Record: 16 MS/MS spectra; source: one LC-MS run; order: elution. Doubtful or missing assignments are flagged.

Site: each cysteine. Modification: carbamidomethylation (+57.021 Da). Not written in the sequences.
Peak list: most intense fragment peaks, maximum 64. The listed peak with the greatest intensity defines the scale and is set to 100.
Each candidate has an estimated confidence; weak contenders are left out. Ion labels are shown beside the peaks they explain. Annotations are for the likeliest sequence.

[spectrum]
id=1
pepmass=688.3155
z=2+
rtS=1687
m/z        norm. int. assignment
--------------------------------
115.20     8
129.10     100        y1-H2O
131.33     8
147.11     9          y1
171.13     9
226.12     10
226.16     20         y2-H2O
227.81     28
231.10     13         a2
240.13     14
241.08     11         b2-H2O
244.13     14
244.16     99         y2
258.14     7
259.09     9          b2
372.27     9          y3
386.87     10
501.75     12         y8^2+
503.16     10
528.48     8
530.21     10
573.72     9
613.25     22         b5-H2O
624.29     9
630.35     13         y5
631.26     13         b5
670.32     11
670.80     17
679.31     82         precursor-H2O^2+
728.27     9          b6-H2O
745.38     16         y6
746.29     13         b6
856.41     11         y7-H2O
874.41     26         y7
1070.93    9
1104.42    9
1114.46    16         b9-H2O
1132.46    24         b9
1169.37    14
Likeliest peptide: EEDKEDEEKPK, 0.99
Error: +1.0 ppm; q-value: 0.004; Protein: Heat shock protein HSP 90-beta (Hsp90ab1, P11499); Organism: Mus musculus; Peptide ends: one end was not made by the enzyme

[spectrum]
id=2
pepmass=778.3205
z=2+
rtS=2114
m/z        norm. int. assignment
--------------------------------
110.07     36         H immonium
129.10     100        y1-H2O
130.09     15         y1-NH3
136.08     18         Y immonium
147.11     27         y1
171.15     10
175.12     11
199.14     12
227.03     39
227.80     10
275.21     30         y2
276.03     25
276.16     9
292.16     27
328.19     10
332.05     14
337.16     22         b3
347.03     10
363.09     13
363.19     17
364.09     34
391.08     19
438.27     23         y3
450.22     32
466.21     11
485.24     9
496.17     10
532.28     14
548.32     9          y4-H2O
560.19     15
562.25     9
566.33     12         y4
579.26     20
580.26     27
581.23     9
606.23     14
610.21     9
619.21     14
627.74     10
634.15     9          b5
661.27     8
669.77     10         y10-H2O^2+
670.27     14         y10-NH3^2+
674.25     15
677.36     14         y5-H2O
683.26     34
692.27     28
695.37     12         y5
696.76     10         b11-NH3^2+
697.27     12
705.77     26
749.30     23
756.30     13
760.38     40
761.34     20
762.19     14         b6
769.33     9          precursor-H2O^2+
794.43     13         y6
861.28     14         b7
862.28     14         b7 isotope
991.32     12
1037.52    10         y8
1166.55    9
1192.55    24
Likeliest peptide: AQHEDQVEQYKK, carrying an iron(III) ion in place of three protons (+52.911 Da) at an undetermined site, 0.90
Protein: Prelamin-A/C (Lmna, P48678); Organism: Mus musculus

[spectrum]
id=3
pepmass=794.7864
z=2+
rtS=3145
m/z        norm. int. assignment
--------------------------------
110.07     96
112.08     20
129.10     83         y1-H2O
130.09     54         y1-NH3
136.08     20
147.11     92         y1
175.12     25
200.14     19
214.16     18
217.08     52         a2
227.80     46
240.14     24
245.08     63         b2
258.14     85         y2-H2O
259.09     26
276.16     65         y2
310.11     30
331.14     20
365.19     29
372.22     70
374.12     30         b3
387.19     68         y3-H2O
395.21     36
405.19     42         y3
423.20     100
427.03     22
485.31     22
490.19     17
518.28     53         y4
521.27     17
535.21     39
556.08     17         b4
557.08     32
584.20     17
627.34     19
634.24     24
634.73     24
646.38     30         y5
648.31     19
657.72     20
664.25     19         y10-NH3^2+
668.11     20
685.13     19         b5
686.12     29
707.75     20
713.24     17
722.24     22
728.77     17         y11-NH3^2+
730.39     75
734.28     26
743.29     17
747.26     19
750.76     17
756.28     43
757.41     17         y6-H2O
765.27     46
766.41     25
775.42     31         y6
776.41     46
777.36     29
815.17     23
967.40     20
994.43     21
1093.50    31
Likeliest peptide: DEEEEEEKLEEK with an iron(III) ion in place of three protons (+52.911 Da) (unlocalised), 0.90
Protein: Calnexin (Canx, P35564); Organism: Mus musculus

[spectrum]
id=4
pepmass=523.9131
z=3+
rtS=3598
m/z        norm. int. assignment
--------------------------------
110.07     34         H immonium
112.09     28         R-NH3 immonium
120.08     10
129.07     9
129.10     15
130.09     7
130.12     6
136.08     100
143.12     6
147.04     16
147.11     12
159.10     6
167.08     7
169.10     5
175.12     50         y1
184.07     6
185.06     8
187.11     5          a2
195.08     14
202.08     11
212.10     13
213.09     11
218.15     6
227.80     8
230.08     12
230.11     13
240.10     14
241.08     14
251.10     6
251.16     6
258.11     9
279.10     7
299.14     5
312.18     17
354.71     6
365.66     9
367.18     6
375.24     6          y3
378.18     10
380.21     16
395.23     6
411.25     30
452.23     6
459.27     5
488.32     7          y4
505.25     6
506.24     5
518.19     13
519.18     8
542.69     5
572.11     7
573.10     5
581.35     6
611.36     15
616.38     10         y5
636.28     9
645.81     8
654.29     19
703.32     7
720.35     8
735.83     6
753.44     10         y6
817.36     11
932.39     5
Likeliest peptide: VDNDENEHQLSLR selected as M+1, 0.30; else VDNDEN[Deamidated]EHQLSLR, 0.25; else VDN[Deamidated]DENEHQLSLR, 0.20

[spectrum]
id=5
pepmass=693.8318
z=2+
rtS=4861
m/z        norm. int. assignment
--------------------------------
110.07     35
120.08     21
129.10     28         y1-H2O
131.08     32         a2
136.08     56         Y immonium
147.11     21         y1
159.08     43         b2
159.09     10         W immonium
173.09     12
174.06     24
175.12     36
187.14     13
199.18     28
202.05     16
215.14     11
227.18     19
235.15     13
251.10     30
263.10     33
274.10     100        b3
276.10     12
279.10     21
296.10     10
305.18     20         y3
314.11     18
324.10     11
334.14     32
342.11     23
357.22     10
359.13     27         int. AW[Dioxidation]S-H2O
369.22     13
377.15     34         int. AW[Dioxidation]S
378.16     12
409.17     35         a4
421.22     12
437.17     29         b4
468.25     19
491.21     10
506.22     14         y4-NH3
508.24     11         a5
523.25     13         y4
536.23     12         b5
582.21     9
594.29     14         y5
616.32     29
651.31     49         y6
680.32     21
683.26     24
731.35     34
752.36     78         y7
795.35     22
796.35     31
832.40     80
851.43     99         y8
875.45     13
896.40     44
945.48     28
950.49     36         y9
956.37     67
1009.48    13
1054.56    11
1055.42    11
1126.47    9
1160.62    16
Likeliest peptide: SADYVVTGAW[Dioxidation]SAK, 0.90
Error: +2.0 ppm; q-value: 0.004; Protein: Phosphoserine aminotransferase (Psat1, Q99K85); Organism: Mus musculus

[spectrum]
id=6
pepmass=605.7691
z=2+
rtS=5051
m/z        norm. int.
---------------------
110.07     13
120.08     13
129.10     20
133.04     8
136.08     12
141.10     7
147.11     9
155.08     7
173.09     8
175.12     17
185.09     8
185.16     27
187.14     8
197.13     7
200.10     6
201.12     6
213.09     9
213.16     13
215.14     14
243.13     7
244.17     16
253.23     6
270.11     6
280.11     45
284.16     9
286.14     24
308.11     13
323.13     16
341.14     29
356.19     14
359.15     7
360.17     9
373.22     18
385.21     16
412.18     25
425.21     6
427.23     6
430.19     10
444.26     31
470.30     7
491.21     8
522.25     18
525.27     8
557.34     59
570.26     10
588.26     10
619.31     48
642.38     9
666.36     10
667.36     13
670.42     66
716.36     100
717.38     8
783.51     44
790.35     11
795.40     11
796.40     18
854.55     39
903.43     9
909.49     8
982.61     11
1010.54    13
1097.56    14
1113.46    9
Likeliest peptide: no reliable match

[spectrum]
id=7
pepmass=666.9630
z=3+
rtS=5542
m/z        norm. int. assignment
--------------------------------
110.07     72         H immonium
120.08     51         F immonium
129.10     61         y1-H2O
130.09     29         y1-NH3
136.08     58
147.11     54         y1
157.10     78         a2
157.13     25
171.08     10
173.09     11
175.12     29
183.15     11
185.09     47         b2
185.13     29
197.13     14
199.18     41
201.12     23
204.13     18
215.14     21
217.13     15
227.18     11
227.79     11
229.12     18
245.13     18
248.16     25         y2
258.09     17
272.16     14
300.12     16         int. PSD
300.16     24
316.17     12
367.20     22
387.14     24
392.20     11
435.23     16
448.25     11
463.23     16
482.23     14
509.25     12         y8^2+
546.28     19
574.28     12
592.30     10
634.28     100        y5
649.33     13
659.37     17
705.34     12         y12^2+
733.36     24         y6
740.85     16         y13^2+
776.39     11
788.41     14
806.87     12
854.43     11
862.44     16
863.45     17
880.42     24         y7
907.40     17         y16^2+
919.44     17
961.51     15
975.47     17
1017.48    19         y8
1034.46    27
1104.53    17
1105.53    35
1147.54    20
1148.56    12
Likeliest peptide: SPSDMATSGFHFVPCETK selected as M+1, 0.99
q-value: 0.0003; Protein: Tetratricopeptide repeat protein 39B (Ttc39b, Q8BYY4); Organism: Mus musculus

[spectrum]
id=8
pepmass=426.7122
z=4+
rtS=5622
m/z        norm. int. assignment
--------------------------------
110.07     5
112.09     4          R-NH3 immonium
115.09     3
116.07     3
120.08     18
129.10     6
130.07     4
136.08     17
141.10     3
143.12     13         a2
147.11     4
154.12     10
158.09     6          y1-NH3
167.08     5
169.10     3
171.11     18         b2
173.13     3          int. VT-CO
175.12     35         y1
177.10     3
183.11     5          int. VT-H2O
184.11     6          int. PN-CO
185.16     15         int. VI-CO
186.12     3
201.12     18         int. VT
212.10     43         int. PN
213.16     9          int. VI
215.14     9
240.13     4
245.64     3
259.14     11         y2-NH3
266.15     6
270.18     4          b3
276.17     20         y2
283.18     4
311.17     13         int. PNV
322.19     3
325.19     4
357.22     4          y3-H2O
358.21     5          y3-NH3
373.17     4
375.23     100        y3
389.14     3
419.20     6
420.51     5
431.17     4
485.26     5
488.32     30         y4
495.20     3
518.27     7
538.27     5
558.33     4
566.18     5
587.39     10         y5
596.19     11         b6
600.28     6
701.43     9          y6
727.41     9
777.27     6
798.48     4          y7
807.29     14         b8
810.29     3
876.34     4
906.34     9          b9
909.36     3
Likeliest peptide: VAVSADPNVPNVIVTR + an iron(III) ion in place of three protons (+52.911 Da) (site open), 0.90
Protein: Rho GDP-dissociation inhibitor 1 (Arhgdia, Q99PT1); Organism: Mus musculus

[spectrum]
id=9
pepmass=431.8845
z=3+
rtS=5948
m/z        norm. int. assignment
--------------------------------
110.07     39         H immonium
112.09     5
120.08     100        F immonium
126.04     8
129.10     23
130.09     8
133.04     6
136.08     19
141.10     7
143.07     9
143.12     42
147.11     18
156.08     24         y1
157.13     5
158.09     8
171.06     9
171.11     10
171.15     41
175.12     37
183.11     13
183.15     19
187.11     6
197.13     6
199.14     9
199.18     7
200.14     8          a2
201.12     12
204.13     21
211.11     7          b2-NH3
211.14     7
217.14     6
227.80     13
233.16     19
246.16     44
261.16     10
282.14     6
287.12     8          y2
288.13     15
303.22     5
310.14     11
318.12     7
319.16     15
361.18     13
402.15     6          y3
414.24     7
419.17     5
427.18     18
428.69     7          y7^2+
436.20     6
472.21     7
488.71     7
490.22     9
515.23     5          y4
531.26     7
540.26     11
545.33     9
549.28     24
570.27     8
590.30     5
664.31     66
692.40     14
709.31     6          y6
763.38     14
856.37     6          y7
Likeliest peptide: INPLFGHLDMH, 0.85
Error: -1.5 ppm; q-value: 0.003; Protein: Branched-chain alpha-ketoacid dehydrogenase kinase (Bckdk, O55028); Organism: Mus musculus; Peptide ends: one end was not made by the enzyme

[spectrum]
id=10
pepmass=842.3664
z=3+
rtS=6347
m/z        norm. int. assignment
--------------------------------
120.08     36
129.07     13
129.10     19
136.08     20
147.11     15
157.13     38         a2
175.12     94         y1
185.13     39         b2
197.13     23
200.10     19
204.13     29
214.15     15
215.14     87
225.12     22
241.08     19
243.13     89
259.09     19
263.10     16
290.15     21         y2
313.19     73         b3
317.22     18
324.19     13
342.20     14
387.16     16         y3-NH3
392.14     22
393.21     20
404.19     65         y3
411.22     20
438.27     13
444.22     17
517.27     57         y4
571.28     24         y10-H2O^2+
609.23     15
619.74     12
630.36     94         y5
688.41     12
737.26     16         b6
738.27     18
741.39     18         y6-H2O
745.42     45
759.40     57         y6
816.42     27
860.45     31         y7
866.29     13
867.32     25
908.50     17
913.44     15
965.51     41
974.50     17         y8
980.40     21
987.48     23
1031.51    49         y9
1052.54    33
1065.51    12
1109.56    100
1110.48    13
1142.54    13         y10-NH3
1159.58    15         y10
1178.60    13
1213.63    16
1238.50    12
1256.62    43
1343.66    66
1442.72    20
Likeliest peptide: IAQLEEELEEEQGNTELINDR + an iron(III) ion in place of three protons (+52.911 Da) (site open), 0.90
Protein: Myosin-9 (Myh9, Q8VDD5); Organism: Mus musculus

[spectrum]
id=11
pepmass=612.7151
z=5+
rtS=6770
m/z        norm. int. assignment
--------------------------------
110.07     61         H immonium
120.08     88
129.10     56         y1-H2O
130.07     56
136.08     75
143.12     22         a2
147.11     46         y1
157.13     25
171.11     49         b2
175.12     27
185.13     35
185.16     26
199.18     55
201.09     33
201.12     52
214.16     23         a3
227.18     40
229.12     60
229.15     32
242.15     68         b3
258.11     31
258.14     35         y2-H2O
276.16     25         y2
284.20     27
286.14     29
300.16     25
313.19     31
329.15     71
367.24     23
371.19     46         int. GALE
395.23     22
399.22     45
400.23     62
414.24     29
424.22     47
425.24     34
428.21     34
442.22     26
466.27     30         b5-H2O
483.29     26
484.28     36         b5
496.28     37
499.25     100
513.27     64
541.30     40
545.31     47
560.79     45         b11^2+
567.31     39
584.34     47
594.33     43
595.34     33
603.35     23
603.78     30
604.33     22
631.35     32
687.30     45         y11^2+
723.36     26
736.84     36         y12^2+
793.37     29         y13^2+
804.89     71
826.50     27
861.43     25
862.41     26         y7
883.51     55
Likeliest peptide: IGALELSANHNILQIVDVCHDVEKDEK, 0.90
Error: -0.1 ppm; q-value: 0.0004; Protein: Probable ATP-dependent RNA helicase DDX5 (Ddx5, Q61656); Organism: Mus musculus; Peptide ends: one end was not made by the enzyme

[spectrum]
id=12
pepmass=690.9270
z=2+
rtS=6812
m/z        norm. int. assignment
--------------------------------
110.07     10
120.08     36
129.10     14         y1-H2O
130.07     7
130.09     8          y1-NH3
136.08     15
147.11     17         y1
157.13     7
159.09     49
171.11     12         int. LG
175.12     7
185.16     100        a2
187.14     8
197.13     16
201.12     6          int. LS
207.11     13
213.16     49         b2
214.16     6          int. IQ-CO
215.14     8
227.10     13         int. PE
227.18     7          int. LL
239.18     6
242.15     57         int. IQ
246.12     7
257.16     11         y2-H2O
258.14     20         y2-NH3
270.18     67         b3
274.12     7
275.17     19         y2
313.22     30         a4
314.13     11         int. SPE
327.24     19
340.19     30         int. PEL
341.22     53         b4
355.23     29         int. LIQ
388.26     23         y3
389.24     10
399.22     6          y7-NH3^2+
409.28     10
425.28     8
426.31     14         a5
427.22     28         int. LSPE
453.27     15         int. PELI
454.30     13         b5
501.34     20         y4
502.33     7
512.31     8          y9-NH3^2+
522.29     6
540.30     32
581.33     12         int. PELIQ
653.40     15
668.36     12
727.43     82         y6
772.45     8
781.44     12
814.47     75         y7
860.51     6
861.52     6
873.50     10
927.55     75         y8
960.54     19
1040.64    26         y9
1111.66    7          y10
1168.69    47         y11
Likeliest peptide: VLGALLSPELIQK, 0.75

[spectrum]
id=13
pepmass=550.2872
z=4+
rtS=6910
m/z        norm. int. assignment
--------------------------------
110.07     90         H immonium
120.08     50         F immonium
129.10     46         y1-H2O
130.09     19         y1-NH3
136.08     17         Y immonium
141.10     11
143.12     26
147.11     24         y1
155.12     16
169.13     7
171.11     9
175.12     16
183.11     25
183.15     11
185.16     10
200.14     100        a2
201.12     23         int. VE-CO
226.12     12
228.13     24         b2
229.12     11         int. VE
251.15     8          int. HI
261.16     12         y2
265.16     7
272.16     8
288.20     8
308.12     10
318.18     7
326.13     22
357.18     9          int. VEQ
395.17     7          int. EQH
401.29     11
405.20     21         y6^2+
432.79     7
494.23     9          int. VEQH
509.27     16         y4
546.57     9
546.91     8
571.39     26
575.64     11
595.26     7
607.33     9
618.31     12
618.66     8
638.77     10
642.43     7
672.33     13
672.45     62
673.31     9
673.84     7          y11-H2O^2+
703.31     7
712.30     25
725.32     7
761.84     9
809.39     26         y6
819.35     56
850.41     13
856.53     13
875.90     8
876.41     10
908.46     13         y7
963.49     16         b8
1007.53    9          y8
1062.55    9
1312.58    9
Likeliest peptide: NLVEQHIQ[Deamidated]DIVVHYTFNK, 0.35; else NLVEQ[Deamidated]HIQDIVVHYTFNK, 0.30; else N[Deamidated]LVEQHIQDIVVHYTFNK, 0.20; else NLVEQHIQDIVVHYTFNK selected as M+1, 0.10
Protein: Dolichyl-diphosphooligosaccharide--protein glycosyltransferase subunit 1 (Rpn1, Q91YQ5); Organism: Mus musculus

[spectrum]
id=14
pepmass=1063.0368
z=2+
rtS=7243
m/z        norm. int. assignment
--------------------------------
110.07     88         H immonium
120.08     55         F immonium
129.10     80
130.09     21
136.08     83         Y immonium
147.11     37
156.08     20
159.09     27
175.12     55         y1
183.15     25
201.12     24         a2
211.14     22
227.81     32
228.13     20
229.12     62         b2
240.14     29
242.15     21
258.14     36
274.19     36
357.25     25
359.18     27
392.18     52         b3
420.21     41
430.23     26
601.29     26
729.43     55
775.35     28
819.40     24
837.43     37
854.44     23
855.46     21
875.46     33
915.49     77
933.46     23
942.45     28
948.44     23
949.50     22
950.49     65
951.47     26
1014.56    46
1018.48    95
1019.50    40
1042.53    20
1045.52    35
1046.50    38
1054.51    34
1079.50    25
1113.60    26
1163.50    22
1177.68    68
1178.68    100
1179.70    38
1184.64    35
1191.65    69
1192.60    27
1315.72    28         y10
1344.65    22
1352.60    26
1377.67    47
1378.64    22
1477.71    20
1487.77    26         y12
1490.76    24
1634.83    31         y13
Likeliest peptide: VEYVFGDHPLIQ[Deamidated]FQYIR, 0.20; else VEYVFGDHPLIQFQ[Deamidated]YIR, 0.20

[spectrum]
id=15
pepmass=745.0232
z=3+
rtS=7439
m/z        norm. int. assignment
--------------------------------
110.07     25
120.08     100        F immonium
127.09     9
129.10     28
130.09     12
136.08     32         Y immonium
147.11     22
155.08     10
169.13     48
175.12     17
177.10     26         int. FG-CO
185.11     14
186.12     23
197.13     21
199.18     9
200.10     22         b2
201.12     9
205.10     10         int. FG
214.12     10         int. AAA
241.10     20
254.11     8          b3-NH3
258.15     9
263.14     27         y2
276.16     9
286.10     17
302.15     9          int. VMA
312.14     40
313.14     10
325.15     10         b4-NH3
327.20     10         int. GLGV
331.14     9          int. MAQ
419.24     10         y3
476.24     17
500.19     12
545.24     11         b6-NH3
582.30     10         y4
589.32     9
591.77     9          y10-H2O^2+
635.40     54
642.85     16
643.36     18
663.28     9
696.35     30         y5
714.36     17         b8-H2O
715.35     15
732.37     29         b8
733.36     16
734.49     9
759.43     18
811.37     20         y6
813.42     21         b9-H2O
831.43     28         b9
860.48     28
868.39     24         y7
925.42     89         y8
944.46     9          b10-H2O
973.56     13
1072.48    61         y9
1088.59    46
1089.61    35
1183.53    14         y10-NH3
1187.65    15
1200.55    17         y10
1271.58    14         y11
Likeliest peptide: QAAAYGLGVMAQFGGDNYRPF, 0.99
Error: +2.5 ppm; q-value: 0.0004; Protein: Importin-5 (Ipo5, Q8BKC5); Organism: Mus musculus; Peptide ends: one end was not made by the enzyme

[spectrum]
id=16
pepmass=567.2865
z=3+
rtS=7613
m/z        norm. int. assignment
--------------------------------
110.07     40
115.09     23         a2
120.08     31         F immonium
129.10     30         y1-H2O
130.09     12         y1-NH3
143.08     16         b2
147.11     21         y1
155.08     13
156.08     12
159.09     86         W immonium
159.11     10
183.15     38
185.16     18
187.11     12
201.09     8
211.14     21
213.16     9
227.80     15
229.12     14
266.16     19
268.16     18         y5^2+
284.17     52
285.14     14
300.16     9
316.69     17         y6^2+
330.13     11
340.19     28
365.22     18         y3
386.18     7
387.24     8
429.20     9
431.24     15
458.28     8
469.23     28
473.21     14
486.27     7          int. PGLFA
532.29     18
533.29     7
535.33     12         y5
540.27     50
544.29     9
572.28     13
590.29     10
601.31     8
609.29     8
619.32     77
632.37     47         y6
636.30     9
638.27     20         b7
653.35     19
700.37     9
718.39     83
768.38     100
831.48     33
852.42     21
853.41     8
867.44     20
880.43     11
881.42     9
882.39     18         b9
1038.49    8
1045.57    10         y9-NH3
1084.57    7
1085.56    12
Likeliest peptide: AAGVSVEPFWPGLFAK and an aluminium ion in place of three protons (+23.958 Da), position not fixed by the fragments, 0.40

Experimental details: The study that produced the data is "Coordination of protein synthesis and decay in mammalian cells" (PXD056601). The sample is from Mus musculus. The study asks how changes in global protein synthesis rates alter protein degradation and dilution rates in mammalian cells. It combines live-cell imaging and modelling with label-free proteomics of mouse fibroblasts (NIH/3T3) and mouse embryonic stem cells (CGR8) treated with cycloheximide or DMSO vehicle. Proteins were proteolysed with trypsin. Tandem mass spectra were obtained on Orbitrap Exploris 480 by means of HCD fragmentation.